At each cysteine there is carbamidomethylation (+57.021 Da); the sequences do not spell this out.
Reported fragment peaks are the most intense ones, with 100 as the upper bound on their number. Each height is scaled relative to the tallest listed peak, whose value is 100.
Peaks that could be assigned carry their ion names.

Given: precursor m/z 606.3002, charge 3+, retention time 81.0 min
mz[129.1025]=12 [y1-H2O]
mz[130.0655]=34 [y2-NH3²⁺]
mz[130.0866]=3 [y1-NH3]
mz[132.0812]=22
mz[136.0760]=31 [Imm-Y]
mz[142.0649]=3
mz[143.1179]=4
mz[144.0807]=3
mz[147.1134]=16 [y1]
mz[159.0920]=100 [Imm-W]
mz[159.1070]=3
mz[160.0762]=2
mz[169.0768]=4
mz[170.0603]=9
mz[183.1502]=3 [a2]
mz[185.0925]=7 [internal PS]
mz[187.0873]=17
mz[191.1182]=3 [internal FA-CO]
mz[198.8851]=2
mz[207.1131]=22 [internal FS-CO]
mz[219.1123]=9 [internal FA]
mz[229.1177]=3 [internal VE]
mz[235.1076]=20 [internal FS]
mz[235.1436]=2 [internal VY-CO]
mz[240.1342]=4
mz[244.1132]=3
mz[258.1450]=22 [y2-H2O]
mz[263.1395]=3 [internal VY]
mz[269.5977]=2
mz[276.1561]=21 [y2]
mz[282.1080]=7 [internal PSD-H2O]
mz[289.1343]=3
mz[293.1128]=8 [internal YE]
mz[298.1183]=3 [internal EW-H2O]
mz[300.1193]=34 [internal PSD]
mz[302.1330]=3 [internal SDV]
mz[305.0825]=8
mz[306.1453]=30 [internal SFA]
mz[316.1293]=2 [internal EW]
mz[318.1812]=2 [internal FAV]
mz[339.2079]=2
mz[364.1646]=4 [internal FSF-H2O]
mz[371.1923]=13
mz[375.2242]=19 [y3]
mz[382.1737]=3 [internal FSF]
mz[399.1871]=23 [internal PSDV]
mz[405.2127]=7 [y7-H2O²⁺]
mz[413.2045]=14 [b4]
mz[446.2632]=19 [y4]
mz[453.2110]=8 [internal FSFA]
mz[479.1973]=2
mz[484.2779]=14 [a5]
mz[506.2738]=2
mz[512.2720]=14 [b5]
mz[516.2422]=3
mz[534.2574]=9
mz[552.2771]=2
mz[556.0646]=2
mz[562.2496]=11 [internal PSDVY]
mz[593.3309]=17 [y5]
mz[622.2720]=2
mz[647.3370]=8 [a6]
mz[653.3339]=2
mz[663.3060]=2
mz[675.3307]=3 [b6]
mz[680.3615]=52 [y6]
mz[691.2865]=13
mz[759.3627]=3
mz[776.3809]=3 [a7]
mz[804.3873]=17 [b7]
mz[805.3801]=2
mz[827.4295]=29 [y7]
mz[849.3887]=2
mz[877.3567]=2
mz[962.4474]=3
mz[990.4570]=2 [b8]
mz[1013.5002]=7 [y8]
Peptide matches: {"LPSDVYEWFSFAVEK": "99%"}
Share of listed intensity explained: 82%
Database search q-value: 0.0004
Source protein: 5-methyltetrahydropteroyltriglutamate--homocysteine S-methyltransferase (SMACR_05345, A0A8S8ZWH3)
Residues: 346-360
Taxon: Sordaria macrospora
Order not fixed by the main ion series: L1-D4

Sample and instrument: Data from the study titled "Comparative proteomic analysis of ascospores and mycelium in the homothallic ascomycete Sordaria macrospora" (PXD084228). The sample is from Sordaria macrospora. The sample: genotype: wild type; medium: SWG medium. Proteolysis was carried out with trypsin. Spectra from Q Exactive HF, fragmentation method HCD.